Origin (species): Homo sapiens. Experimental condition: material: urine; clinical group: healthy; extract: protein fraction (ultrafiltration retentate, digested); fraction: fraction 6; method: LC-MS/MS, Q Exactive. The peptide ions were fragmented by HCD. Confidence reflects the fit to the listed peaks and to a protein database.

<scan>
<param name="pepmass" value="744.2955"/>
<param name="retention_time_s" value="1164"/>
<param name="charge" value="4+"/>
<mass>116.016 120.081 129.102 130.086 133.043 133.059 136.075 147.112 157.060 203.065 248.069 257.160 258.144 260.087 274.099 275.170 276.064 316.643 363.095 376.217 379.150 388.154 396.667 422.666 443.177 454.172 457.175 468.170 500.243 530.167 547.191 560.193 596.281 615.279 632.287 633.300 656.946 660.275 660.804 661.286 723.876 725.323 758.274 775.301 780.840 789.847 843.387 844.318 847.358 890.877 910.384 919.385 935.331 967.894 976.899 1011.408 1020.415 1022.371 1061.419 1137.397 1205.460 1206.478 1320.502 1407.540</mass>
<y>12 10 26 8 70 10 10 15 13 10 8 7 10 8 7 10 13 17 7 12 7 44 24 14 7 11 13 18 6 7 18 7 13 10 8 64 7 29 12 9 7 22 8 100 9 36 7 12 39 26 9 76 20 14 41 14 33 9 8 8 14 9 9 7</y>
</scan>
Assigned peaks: 775.301 b6+ | 919.385 y15++ | 133.043 a1+ | 633.300 y5+ | 388.154 b6++ | 976.899 y16++ | 847.358 y13++ | 789.847 y12++ | 1020.415 y17++ | 660.275 b5+ | 129.102 y1-H2O+ | 890.877 y14++ | 725.323 y11++ | 935.331 b7+ | 547.191 b4+ | 468.170 b7++ | 147.112 y1+ | 1011.408 y17-H2O++ | 967.894 y16-H2O++ | 596.281 y9++ | 276.064 b2+ | 376.217 y3+ | 660.804 y10++ | 258.144 y2-NH3+ | 203.065 internal SD | 275.170 y2+ | 780.840 y12-H2O++ | 910.384 y15-H2O++ | 1022.371 b8+ | 248.069 a2+ | 758.274 b6-NH3+ | 130.086 y1-NH3+ | 1137.397 b9+ | 260.087 internal SDG | 257.160 y2-H2O+ | 530.167 b4-NH3+ | 379.150 b6-H2O++ | 363.095 internal DC[Carbamidomethyl]S | 274.099 b4++ | 560.193 b9-H2O++ | 500.243 internal DRDL
Candidate: C[Carbamidomethyl]DRDLDC[Carbamidomethyl]SDGSDEEEC[Carbamidomethyl]RIEPC[Carbamidomethyl]TQK
How sure: 99%
Alternatives: none
Modifications: carbamidomethylation on C1, carbamidomethylation on C7, carbamidomethylation on C16 and carbamidomethylation on C21; Calculated mass: 2973.1481 Da; Precursor mass error: +1.6 ppm; Bonds covered: 17 of 23; Protein match: CD320 antigen (CD320, Q9NPF0); Protein positions: 74-97; Taxon: Homo sapiens; Observed mass: 2973.153 Da; Stretches of unproven order: C1-D2, R3-D4, C16-E19, P20-C21